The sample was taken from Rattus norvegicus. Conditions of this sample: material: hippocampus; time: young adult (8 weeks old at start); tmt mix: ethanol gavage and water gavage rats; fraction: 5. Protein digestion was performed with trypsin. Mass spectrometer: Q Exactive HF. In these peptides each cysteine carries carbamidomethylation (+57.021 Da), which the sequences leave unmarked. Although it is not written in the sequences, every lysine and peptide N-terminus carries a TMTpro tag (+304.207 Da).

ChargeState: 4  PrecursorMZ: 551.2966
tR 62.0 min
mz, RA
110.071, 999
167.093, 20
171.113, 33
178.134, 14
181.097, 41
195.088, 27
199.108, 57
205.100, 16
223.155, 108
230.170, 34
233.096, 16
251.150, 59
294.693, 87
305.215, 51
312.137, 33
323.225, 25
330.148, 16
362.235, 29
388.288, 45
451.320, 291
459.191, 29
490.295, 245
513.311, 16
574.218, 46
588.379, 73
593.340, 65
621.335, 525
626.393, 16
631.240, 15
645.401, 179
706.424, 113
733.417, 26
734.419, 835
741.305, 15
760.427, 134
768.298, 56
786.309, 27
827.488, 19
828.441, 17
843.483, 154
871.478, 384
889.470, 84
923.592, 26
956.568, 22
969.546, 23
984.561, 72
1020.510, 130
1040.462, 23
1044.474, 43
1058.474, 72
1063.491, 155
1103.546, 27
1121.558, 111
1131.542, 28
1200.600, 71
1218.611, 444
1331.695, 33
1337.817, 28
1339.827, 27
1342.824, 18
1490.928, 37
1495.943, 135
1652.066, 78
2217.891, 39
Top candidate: GQMLHIPTMEN(deam)GHK
Posterior probability: 0.99
Molecular formula: C83[13C]14H158N22[15N]4O27S2
Error: -0.4 ppm
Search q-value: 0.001
Residues the ladder does not order: none
Fragment matches:
m/z 110.071: imm H
m/z 167.093: internal GH-CO
m/z 171.113: internal PT-CO
m/z 181.097: internal PT-H2O
m/z 195.088: internal GH
m/z 199.108: internal PT
m/z 205.100: internal TM-CO
m/z 223.155: internal LH-CO
m/z 233.096: internal TM
m/z 251.150: internal LH
m/z 294.693: y(2)(2+)
m/z 305.215: whole tag
m/z 312.137: internal PTM-H2O
m/z 330.148: internal PTM
m/z 362.235: b(1)
m/z 451.320: y(1)
m/z 459.191: internal PTME
m/z 490.295: b(2)
m/z 574.218: internal PTMEN(deam)
m/z 588.379: y(2)
m/z 593.340: a(3)
m/z 621.335: b(3)
m/z 631.240: internal PTMEN(deam)G
m/z 645.401: y(3)
m/z 706.424: a(4)
m/z 734.419: b(4)
m/z 760.427: y(4)
m/z 843.483: a(5)
m/z 871.478: b(5)
m/z 889.470: y(5)
m/z 956.568: a(6)
m/z 984.561: b(6)
m/z 1020.510: y(6)
m/z 1103.546: y(7)-H2O
m/z 1121.558: y(7)
m/z 1200.600: y(8)-H2O
m/z 1218.611: y(8)
m/z 1331.695: y(9)